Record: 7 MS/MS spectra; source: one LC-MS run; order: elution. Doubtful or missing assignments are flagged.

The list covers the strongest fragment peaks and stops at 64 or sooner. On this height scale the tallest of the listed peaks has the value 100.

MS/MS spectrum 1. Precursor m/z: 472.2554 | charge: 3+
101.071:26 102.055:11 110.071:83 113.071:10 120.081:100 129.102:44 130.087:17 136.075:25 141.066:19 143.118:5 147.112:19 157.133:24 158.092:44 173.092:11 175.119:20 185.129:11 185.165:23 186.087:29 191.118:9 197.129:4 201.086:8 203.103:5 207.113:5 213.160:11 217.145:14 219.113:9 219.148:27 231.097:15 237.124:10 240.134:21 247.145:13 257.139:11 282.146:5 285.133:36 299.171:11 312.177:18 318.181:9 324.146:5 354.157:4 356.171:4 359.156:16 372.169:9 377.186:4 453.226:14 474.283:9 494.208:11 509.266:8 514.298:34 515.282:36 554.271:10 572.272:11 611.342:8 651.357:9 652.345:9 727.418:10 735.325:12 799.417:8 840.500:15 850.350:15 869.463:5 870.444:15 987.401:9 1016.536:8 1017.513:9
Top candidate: NAIVFAFHPAAQ[Deamidated]K
Reliability: strong, 95%
Monoisotopic mass: 1413.7405 Da
Precursor error: +2.7 ppm
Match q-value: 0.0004
Interpreted peaks:
101.071 26 unassigned
102.055 11 unassigned
110.071 83 Imm-H
113.071 10 unassigned
120.081 100 Imm-F
129.102 44 y1-H2O
130.087 17 y1-NH3
136.075 25 unassigned
141.066 19 unassigned
143.118 5 unassigned
147.112 19 y1
157.133 24 unassigned
158.092 44 a2
173.092 11 unassigned
175.119 20 unassigned
185.129 11 unassigned
185.165 23 unassigned
186.087 29 b2
191.118 9 unassigned
197.129 4 unassigned
201.086 8 unassigned
203.103 5 unassigned
207.113 5 unassigned
213.160 11 unassigned
217.145 14 unassigned
219.113 9 unassigned
219.148 27 unassigned
231.097 15 unassigned
237.124 10 unassigned
240.134 21 internal PAA
247.145 13 unassigned
257.139 11 unassigned
282.146 5 b3-NH3
285.133 36 unassigned
299.171 11 b3
312.177 18 unassigned
318.181 9 internal VFA
324.146 5 unassigned
354.157 4 unassigned
356.171 4 internal AFH
359.156 16 unassigned
372.169 9 unassigned
377.186 4 unassigned
453.226 14 internal AFHP
474.283 9 unassigned
494.208 11 unassigned
509.266 8 unassigned
514.298 34 unassigned
515.282 36 y5
554.271 10 unassigned
572.272 11 unassigned
611.342 8 unassigned
651.357 9 unassigned
652.345 9 y6
727.418 10 unassigned
735.325 12 unassigned
799.417 8 unassigned
840.500 15 unassigned
850.350 15 unassigned
869.463 5 unassigned
870.444 15 y8
987.401 9 unassigned
1016.536 8 unassigned
1017.513 9 y9

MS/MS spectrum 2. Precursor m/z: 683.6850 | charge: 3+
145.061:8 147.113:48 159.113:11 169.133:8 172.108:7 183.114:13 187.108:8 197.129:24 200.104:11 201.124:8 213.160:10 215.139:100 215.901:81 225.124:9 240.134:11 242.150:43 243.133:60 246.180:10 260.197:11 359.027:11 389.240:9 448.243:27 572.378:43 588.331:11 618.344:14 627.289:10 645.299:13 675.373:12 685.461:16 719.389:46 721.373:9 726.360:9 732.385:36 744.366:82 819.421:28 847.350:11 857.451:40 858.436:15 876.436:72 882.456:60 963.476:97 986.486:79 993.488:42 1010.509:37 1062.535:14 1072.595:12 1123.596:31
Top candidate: KWGDGTVLEVSGSGSAQELK at M+1
Reliability: very strong, 99%
Monoisotopic mass: 2047.0222 Da
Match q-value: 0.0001
Interpreted peaks:
145.061 8 internal SG
147.113 48 y1
159.113 11 internal VS-CO
169.133 8 unassigned
172.108 7 internal AQ-CO
183.114 13 internal TV-H2O
187.108 8 internal VS
197.129 24 unassigned
200.104 11 internal AQ
201.124 8 internal TV
213.160 10 internal VL
215.139 100 internal LE-CO
215.901 81 unassigned
225.124 9 internal LE-H2O
240.134 11 unassigned
242.150 43 unassigned
243.133 60 internal LE
246.180 10 unassigned
260.197 11 y2
359.027 11 unassigned
389.240 9 y3
448.243 27 unassigned
572.378 43 unassigned
588.331 11 y5
618.344 14 unassigned
627.289 10 b6-H2O
645.299 13 b6
675.373 12 y6
685.461 16 unassigned
719.389 46 unassigned
721.373 9 unassigned
726.360 9 b7-H2O
732.385 36 y7
744.366 82 b7
819.421 28 y8
847.350 11 unassigned
857.451 40 b8
858.436 15 y9-H2O
876.436 72 y9
882.456 60 unassigned
963.476 97 y10
986.486 79 b9
993.488 42 unassigned
1010.509 37 unassigned
1062.535 14 y11
1072.595 12 unassigned
1123.596 31 unassigned

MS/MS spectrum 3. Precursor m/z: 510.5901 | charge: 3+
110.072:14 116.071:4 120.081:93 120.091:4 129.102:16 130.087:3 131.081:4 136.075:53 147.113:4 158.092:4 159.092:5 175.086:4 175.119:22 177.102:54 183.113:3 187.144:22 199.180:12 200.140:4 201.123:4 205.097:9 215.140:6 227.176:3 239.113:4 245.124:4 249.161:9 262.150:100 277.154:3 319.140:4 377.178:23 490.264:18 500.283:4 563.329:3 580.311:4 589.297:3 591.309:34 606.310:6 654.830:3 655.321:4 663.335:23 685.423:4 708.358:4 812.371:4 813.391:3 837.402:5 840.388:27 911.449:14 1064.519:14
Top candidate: GFNLEVTGVTLDSR + a sodium ion in place of a proton (+21.982 Da) (site open)
Reliability: strong, 90%
Interpreted peaks:
110.072 14 unassigned
116.071 4 unassigned
120.081 93 Imm-F
120.091 4 unassigned
129.102 16 unassigned
130.087 3 unassigned
131.081 4 unassigned
136.075 53 unassigned
147.113 4 unassigned
158.092 4 y1-NH3
159.092 5 unassigned
175.086 4 unassigned
175.119 22 y1
177.102 54 a2
183.113 3 internal VT-H2O
187.144 22 internal TL-CO
199.180 12 unassigned
200.140 4 unassigned
201.123 4 internal VT
205.097 9 b2
215.140 6 internal TL
227.176 3 unassigned
239.113 4 unassigned
245.124 4 y2-NH3
249.161 9 unassigned
262.150 100 y2
277.154 3 unassigned
319.140 4 b3
377.178 23 y3
490.264 18 y4
500.283 4 unassigned
563.329 3 unassigned
580.311 4 unassigned
589.297 3 unassigned
591.309 34 y5
606.310 6 y11++
654.830 3 y12-NH3++
655.321 4 unassigned
663.335 23 y12++
685.423 4 unassigned
708.358 4 unassigned
812.371 4 unassigned
813.391 3 unassigned
837.402 5 unassigned
840.388 27 b8
911.449 14 unassigned
1064.519 14 unassigned

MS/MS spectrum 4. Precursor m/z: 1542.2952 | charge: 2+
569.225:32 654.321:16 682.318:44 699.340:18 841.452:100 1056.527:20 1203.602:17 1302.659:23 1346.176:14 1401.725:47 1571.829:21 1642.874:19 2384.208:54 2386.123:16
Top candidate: AGAGTNNIPITEATEAGIVVFNTPGANANAVK at M+1
Reliability: strong, 90%
Monoisotopic mass: 3081.5731 Da
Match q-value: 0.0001
Interpreted peaks:
569.225 32 b7-NH3
654.321 16 unassigned
682.318 44 unassigned
699.340 18 unassigned
841.452 100 unassigned
1056.527 20 y11
1203.602 17 y12
1302.659 23 y13
1346.176 14 unassigned
1401.725 47 y14
1571.829 21 y16
1642.874 19 y17
2384.208 54 y24
2386.123 16 unassigned

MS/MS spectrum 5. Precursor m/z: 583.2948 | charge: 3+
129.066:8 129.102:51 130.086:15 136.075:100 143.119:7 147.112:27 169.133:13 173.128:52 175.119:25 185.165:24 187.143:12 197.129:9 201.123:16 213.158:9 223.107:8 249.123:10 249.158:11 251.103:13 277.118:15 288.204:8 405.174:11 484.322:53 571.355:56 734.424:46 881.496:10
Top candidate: TVFEQMEFYSPVLR at M+2
Reliability: very strong, 99%
Monoisotopic mass: 1744.8494 Da
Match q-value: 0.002
Interpreted peaks:
129.066 8 unassigned
129.102 51 unassigned
130.086 15 unassigned
136.075 100 Imm-Y
143.119 7 unassigned
147.112 27 unassigned
169.133 13 internal PV-CO
173.128 52 a2
175.119 25 y1
185.165 24 internal VL-CO
187.143 12 unassigned
197.129 9 internal PV
201.123 16 b2
213.158 9 internal VL
223.107 8 internal YS-CO
249.123 10 internal FE-CO
249.158 11 unassigned
251.103 13 internal YS
277.118 15 internal FE
288.204 8 y2
405.174 11 internal FEQ
484.322 53 y4
571.355 56 y5
734.424 46 y6
881.496 10 y7

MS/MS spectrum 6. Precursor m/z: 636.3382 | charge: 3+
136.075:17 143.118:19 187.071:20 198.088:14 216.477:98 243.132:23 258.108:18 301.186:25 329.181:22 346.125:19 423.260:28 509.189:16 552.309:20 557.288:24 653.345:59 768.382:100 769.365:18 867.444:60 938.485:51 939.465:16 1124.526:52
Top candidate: unidentified

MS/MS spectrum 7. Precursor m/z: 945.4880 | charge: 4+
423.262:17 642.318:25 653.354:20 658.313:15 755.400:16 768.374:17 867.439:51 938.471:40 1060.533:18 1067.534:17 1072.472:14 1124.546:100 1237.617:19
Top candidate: none found

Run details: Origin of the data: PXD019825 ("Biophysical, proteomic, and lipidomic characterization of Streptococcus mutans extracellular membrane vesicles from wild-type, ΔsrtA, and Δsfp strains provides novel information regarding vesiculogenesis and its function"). organism=Streptococcus mutans serotype C. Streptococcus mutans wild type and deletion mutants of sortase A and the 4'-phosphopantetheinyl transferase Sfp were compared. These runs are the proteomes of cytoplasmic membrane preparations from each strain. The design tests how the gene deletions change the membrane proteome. Sample conditions: material: cytoplasmic membrane; medium: Terleckyj defined medium; genotype: srtA deletion. Digestion was done with trypsin. Spectra were acquired on Q Exactive HF.